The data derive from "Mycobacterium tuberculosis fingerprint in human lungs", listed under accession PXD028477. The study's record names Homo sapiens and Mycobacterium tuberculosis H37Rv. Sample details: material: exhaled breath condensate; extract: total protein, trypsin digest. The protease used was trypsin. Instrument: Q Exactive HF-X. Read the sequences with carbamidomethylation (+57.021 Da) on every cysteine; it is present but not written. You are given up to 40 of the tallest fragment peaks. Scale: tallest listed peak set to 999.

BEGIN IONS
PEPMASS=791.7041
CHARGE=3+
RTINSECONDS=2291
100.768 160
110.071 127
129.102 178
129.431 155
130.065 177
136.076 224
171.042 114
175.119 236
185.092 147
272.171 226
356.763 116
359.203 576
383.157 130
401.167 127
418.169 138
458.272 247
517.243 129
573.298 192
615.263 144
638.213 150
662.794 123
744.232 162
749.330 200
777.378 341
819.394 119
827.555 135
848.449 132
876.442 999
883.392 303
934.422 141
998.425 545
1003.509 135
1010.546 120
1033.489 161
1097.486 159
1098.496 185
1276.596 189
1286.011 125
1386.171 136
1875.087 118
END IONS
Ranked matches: {"KAGEVEYVPSSEVDYM(ox)DVSPR": 0.99}
Monoisotopic mass: 2372.0842 Da | Precursor error: +2.6 ppm | Share of listed intensity explained: 68% | Bond coverage: 10 of 20 | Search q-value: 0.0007 | Source protein: DNA-directed RNA polymerase subunit beta (rpoB, P9WGY9) | Neutral mass: 2372.090 Da
Peak identities: 175.119 y_1 | 272.171 y_2 | 359.203 y_3 | 458.272 y_4 | 573.298 y_5 | 883.392 y_7 | 998.425 y_8 | 1097.486 y_9 | 749.330 y_13^2 | 777.378 b_7 | 876.442 b_8 | 1276.596 b_12 | 819.394 y_7-CH4SO | 934.422 y_8-CH4SO | 1033.489 y_9-CH4SO | 185.092 b_4-NH3^2 | 848.449 a_8 | 401.167 PSSE internal | 615.263 PSSEVD internal | 136.076 immonium Y | 1098.496 y_9 13C